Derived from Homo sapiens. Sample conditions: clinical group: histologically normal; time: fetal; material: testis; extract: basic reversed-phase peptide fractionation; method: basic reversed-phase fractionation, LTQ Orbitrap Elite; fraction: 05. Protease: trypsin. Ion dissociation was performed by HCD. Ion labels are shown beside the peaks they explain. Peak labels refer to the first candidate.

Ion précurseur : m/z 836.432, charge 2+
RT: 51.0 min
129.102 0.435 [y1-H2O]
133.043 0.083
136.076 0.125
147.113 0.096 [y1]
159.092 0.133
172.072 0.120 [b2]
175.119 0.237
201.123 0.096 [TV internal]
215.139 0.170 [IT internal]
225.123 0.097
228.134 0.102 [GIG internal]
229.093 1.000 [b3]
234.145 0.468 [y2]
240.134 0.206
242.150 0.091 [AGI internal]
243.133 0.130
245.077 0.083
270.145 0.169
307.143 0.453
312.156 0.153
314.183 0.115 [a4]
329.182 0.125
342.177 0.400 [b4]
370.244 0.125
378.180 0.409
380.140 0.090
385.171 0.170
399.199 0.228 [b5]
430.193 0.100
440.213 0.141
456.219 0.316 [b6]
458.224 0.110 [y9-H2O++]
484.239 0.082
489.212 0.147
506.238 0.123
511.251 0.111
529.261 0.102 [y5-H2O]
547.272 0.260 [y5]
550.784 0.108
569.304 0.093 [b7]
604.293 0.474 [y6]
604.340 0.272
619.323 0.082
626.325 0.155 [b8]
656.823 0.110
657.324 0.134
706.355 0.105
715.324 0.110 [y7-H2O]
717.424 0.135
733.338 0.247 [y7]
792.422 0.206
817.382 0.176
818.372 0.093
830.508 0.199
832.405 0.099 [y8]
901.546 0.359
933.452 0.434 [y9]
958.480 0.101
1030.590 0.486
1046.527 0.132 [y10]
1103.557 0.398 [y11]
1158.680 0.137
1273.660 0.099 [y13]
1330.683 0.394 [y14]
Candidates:
- [+43.0058]-GAGIGGLGITVEGPSESK [99%]
Calculated mass: 1670.8475 Da; Source protein: Filamin-B (FLNB, O75369); Residues: 1355-1372; Species: Homo sapiens; Order taken from the database: G1-A2, P14-E16